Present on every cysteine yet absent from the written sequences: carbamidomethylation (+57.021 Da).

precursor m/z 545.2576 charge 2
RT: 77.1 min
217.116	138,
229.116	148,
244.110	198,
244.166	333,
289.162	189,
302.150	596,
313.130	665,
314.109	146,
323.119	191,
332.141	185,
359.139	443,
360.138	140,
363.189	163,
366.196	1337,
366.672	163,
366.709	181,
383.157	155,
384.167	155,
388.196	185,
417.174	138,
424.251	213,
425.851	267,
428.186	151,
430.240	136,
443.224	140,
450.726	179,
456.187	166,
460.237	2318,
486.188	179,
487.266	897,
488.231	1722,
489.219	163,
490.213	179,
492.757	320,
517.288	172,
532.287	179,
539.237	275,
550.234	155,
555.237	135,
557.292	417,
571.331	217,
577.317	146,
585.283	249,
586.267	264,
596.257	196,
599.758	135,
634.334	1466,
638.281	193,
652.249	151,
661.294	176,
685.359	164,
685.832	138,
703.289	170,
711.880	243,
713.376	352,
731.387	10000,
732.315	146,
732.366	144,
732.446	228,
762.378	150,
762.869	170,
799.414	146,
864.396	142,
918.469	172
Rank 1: DGWPFGWPK
How sure: 0.90
Modifications: none
Chemical formula: C55H68N12O12
Theoretical neutral mass: 1088.5080 Da
Precursor error: -6.7 ppm
Share of listed intensity explained: 58%
Cleavages seen: 5 of 8
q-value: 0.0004
Precursor neutral mass: 1088.501 Da
Interpreted peaks: 244.110 [internal GW], 244.166 [y2], 302.150 [internal PFG], 366.196 [y6(2+)], 430.240 [y3], 450.726 [y7-NH3(2+)], 456.187 [b4], 487.266 [y4], 488.231 [internal GWPF], 585.283 [internal PFGWP], 634.334 [y5], 731.387 [y6]

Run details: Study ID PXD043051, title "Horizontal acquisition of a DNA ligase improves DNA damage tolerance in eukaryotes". Species sampled: Adineta vaga. Conditions of this sample: material: whole animal soluble protein extract. The proteins underwent trypsin digestion. The peptides were measured on timsTOF Pro.